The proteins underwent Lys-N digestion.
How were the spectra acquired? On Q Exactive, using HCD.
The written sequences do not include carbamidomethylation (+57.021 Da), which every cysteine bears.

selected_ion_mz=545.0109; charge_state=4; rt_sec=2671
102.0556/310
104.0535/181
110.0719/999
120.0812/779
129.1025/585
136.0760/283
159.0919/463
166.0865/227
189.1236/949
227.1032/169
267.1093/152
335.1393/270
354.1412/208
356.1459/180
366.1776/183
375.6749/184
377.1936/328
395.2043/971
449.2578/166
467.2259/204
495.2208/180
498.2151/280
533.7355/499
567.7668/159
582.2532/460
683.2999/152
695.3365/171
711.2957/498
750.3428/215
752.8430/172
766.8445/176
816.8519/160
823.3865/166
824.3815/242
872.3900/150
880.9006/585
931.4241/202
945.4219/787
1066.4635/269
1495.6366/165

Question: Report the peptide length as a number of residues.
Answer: Length: 19 residues.

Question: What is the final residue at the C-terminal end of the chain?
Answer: That is glycine (G).

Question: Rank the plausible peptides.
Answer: KEHPEEMNAITDHLDEVLG, probability 99%

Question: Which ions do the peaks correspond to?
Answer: E immonium = 102.0556 | M immonium = 104.0535 | H immonium = 110.0719 | y2 = 189.1236 | internal-PE = 227.1032 | internal-EH = 267.1093 | internal-TDH = 354.1412 | internal-PEE = 356.1459 | internal-DHL = 366.1776 | b6++ = 375.6749 | b3-H2O = 377.1936 | b3 = 395.2043 | internal-ITDH = 467.2259 | internal-HLDE = 495.2208 | b8++ = 498.2151 | b9++ = 533.7355 | b6 = 750.3428 | b13++ = 766.8445 | b14++ = 823.3865 | b15-NH3++ = 872.3900 | b15++ = 880.9006 | b16++ = 945.4219 | b9 = 1066.4635

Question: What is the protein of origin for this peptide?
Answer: SH3 domain-containing protein (BOX15_Mlig018154g1, A0A267GU25), residues 1246 to 1264; number of other genes with the same peptide: 3.

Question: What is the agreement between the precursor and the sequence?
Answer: Since the calculated m/z is 545.0099, the error works out to +1.8 ppm.